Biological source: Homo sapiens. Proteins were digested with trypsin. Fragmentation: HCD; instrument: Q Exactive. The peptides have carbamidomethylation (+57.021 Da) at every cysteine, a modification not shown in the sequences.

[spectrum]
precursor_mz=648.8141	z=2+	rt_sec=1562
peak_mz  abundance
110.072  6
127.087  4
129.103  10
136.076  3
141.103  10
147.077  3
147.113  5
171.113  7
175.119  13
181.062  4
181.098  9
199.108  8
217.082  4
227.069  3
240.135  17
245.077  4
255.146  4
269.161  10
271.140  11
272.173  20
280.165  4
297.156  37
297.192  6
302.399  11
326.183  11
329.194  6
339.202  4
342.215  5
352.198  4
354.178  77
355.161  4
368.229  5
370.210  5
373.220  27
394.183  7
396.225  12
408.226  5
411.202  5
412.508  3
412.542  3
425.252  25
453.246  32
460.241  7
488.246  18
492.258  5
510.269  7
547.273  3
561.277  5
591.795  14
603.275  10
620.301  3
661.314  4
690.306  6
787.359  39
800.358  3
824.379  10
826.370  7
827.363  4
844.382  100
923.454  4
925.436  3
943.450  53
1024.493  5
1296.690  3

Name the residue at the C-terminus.
Arginine, written R.

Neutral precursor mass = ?
The value is 1295.614 Da, the product of (m/z − 1.00728) and 2.

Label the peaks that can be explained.
y1+ +R = 175.119, y2+ +P = 272.173, y3+ +T = 373.220, y4+ +D = 488.246, y5+ +D = 603.275, y6+ +S = 690.306, y7+ +P = 787.359, y7++ = 394.183, y8+ +G = 844.382, y9+ +V = 943.450, b2+ +(-17.03)-QK(+114.04) = 354.178, b3+ +V = 453.246, b4+ +G = 510.269, y2-NH3+ = 255.146, y8-H2O+ = 826.370, y9-H2O+ = 925.436, b4-H2O+ = 492.258, a2+ = 326.183, a3+ = 425.252, TP-CO internal = 171.113, TP-H2O internal = 181.098, TP internal = 199.108, DT internal = 217.082, K(+114.04)V internal = 342.215

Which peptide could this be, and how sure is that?
1. (-17.03)-QK(+114.04)VGPSDDTPR, probability 99%

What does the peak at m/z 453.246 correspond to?
The peak at m/z 453.246 is b3+: the first 3 residues (QKV), charge 1+.